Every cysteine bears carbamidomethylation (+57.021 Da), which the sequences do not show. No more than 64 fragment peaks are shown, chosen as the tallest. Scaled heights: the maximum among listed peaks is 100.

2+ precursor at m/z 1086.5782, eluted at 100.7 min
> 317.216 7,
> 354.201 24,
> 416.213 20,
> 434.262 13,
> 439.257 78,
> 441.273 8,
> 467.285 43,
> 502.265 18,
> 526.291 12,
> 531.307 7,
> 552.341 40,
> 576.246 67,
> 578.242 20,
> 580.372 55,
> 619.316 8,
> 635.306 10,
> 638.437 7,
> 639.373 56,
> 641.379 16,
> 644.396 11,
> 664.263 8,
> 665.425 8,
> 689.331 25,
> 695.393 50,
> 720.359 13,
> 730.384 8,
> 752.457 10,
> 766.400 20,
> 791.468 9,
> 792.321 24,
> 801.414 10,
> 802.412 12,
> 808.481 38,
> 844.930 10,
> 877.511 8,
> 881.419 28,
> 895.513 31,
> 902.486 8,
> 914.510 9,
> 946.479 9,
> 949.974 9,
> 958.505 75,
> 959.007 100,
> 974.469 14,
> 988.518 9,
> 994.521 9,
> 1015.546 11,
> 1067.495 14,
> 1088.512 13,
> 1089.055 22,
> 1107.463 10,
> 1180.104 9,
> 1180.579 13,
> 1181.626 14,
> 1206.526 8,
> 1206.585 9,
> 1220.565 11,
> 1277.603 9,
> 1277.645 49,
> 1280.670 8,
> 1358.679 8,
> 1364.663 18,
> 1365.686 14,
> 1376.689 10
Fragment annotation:
766.400  y8
881.419  y9
1067.495  y10
1180.579  y11
1277.645  y12
1364.663  y13
958.505  y18^2
354.201  b3
467.285  b4
580.372  b5
695.393  b6
808.481  b7
895.513  b8
730.384  y14-H2O^2
844.930  y16-NH3^2
949.974  y18-NH3^2
877.511  b8-H2O
439.257  internal-PIID
552.341  internal-PIIDL
639.373  internal-PIIDLS
959.007  y18^2 13C
Proposed peptide: [Acetyl]-TIPIIDLSPLWDSSSTGLSK, probability 99%
Molecular formula: C98H158N22O33
Monoisotopic mass: 2171.1362 Da
Precursor error: +2.6 ppm
Share of listed intensity explained: 58%
Bonds covered: 11 of 19
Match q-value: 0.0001
Order not fixed by the main ion series: T1-I2, S13-K20
Probably mixed in: NYDGDVQSDIVAQGYGSLGLMSSVLICPDGK, 3+, precursor 1086.85. Ions: y4 416.213, y5 576.246, y6 689.331, y7 802.412, y9 988.518, b10 1107.463, b11 1206.526, y11 1206.585, y13 1376.689

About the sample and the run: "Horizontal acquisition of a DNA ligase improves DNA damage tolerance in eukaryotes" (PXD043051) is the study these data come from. The sample comes from Adineta vaga. Sample conditions: material: whole animal soluble protein extract. Enzyme: trypsin. What were the spectra measured on? timsTOF Pro.